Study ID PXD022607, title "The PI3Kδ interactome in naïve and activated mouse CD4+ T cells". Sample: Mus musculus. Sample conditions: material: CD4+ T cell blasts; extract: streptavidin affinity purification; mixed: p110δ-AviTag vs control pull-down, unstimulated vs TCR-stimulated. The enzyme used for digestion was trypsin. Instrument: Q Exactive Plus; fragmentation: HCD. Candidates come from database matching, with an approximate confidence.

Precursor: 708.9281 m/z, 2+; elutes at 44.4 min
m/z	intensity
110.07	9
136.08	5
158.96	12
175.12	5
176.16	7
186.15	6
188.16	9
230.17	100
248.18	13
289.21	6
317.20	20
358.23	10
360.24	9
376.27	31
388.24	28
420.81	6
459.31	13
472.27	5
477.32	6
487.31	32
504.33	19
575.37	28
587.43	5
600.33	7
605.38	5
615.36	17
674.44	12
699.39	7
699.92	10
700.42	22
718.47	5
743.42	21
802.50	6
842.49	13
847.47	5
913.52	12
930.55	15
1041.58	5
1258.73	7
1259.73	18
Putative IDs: {"[TMT6plex]-SAVQQVAQK[TMT6plex]": "99%"}
Modifications: a TMT 6/10/11-plex tag on the N-terminus and a TMT 6/10/11-plex tag on K9
Molecular formula: C56[13C]8H111N15[15N]2O18
Precursor error: -6.0 ppm
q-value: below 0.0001
Protein: Zinc finger and BTB domain-containing protein 11 (Zbtb11, G5E8B9)
Residues: 534-542
Protein's organism: Mus musculus
Precursor neutral mass: 1415.842 Da
Stretches of unproven order: none
Explained peaks:
110.07	9	?
136.08	5	?
158.96	12	?
175.12	5	?
176.16	7	?
186.15	6	?
188.16	9	?
230.17	100	whole tag
248.18	13	?
289.21	6	a1
317.20	20	b1
358.23	10	?
360.24	9	a2
376.27	31	y1
388.24	28	b2
420.81	6	?
459.31	13	a3
472.27	5	?
477.32	6	?
487.31	32	b3
504.33	19	y2
575.37	28	y3
587.43	5	?
600.33	7	?
605.38	5	?
615.36	17	b4
674.44	12	y4
699.39	7	?
699.92	10	parent-H2O++
700.42	22	parent-NH3++
718.47	5	?
743.42	21	b5
802.50	6	y5
842.49	13	b6
847.47	5	?
913.52	12	b7
930.55	15	y6
1041.58	5	b8
1258.73	7	?
1259.73	18	?